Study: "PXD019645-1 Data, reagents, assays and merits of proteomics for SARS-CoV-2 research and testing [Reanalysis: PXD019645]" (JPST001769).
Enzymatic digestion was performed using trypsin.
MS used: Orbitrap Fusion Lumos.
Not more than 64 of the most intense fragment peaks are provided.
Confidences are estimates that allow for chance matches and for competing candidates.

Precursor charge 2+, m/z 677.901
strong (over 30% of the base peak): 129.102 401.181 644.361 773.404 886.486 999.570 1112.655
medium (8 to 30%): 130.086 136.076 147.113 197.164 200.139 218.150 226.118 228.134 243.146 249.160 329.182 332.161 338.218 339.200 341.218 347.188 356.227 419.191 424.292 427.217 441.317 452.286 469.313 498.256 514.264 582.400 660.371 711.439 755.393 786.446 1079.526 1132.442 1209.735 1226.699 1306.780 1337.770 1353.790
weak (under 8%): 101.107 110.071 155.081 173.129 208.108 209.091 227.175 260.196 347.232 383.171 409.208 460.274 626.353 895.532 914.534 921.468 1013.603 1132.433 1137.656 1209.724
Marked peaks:
101.107 a1
129.102 y1-H2O
130.086 y1-NH3
147.113 y1
200.139 y2-H2O
218.150 y2
226.118 b2-NH3
227.175 internal LL
228.134 internal NL
243.146 b2
329.182 y3-H2O
338.218 b3-H2O
339.200 b3-NH3
341.218 internal NLL
356.227 b3
427.217 internal LEPS
441.317 a4
452.286 b4-NH3
460.274 y4
469.313 b4
498.256 internal PSLEA
582.400 b5
626.353 y6-H2O
644.361 y6
711.439 b6
755.393 y7-H2O
773.404 y7
886.486 y8
895.532 b8
999.570 y9
1112.655 y10
1137.656 b10
1226.699 y11
Peptide: KNLLLEPSLEAK 0.99
Modified residues: none | Chemical formula: C61H107N15O19 | Calculated mass: 1353.7868 Da | Matched intensity: 67% | Backbone bonds with an ion: 9 of 11 | Order not shown by the fragments: P7-S8, L9-E10